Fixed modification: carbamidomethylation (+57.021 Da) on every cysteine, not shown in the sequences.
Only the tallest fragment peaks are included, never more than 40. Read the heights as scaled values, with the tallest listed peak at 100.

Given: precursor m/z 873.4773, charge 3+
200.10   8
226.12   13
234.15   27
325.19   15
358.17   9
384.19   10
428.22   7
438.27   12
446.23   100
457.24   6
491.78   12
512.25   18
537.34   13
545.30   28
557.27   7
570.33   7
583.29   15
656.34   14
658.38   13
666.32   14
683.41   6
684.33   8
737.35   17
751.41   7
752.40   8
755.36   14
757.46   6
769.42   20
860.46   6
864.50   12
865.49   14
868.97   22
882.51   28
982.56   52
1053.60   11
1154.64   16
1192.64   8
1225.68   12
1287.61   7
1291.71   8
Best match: AQTQQVLIPASQQATAPQVIVPDSK (99%)
Modified residues: none | Share of listed intensity explained: 85% | Bonds covered: 13 of 24 | Protein: Transcription initiation factor IIA subunit 1 (GTF2A1, P52655) | Taxon: Homo sapiens | Neutral mass: 2617.410 Da
What each peak is: 200.10 [b2]; 226.12 [internal PQ]; 234.15 [y2]; 325.19 [internal PQV]; 358.17 [internal QTQ]; 384.19 [internal PASQ]; 428.22 [y4-H2O]; 438.27 [internal PQVI]; 446.23 [y4]; 457.24 [internal TQQV]; 491.78 [y9++]; 512.25 [internal PASQQ]; 537.34 [internal PQVIV]; 545.30 [y5]; 557.27 [b5]; 583.29 [internal PASQQA]; 656.34 [b6]; 658.38 [y6]; 751.41 [b7-H2O]; 752.40 [b7-NH3]; 769.42 [b7]; 860.46 [y17-NH3++]; 864.50 [b8-H2O]; 865.49 [b8-NH3]; 868.97 [y17++]; 882.51 [b8]; 982.56 [y9]; 1053.60 [y10]; 1154.64 [y11]; 1225.68 [y12]

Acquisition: The sample was obtained from Homo sapiens. Frag. method: HCD.